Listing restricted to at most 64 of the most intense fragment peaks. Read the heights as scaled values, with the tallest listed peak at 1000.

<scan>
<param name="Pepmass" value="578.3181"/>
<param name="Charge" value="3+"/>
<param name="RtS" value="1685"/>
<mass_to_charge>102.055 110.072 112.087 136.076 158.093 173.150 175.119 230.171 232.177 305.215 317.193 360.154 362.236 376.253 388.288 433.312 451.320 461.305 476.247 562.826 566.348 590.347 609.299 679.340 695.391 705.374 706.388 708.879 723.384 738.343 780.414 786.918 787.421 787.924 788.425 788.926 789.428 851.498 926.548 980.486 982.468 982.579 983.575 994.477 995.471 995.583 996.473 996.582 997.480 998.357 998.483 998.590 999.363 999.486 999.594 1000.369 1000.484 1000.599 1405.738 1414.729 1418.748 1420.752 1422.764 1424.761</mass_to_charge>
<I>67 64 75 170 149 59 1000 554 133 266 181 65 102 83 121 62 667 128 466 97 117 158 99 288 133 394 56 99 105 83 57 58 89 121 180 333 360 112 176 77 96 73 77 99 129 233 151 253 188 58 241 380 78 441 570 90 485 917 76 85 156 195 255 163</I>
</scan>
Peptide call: (tmtpro)-EK(tmtpro)EEYEAAR
How sure: 95%
Modified residues: a TMTpro tag on the N-terminus and a TMTpro tag on K2; Error: +2.1 ppm; Cleavages seen: 4 of 8; Measured neutral mass: 1731.932 Da
Fragment annotation: 175.119 y1+, 305.215 tag ion, 317.193 y3+, 136.076 imm(Y), 158.093 y1-NH3+, 708.879 b6++, 609.299 y5+, 562.826 b4++, 738.343 y6+, 112.087 imm(R-NH3), 102.055 imm(E)

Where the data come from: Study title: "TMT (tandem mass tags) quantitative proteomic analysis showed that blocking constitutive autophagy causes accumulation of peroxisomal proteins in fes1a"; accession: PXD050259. Derived from Arabidopsis thaliana. Conditions of this sample: material: seedlings; medium: MS solid medium. Protease used: trypsin. The instrument in this experiment was Q Exactive HF; ions were fragmented by HCD.